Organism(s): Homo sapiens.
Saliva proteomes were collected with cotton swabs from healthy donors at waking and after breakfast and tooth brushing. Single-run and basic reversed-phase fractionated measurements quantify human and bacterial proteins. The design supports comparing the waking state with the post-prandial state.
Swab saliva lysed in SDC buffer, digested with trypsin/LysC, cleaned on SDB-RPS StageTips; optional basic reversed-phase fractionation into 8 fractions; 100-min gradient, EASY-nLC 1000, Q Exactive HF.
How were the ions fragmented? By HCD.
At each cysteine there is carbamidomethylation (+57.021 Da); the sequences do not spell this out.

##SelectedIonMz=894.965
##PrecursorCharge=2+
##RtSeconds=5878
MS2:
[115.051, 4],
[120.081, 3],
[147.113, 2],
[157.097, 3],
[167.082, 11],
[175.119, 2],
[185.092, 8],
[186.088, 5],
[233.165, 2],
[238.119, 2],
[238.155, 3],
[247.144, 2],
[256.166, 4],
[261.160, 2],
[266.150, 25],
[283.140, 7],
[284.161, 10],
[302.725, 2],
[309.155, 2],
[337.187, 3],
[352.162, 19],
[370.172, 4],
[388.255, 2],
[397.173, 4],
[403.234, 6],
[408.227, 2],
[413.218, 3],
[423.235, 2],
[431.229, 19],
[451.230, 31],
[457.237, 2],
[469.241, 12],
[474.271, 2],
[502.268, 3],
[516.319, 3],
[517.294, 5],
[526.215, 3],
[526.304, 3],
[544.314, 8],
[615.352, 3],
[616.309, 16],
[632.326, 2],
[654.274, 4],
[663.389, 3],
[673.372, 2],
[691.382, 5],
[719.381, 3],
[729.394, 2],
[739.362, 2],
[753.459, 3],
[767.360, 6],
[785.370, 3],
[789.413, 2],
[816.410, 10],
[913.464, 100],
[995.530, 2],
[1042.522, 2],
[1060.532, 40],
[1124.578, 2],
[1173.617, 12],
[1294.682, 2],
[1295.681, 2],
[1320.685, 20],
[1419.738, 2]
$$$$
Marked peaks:
  115.051 b1
  120.081 imm(F)
  147.113 y1
  157.097 internal-PS-28
  167.082 internal-PS-18
  185.092 internal-PS
  186.088 b2
  233.165 internal-FI-28
  247.144 internal-VF
  261.160 internal-FI
  266.150 internal-PSV-18
  283.140 b3
  284.161 internal-PSV
  352.162 b4-18
  370.172 b4
  388.255 y3
  397.173 internal-PPSD
  408.227 internal-FIF
  431.229 internal-PSVF
  451.230 b5-18
  457.237 y8(2+)
  469.241 b5
  517.294 y4
  526.215 internal-PPSDE
  544.314 internal-PSVFI
  616.309 b6
  632.326 y5
  654.274 internal-PPSDEQ
  691.382 internal-PSVFIF
  729.394 b7
  816.410 y7
  913.464 y8
  1042.522 y9-18
  1060.532 y9
  1173.617 y10
  1320.685 y11
Shortlist:
1. [Carbamyl]-AAPSVFIFPPSDEQLK, probability 99%
Formula: C83H125N19O25; Explained intensity: 84%; Neutral mass: 1787.915 Da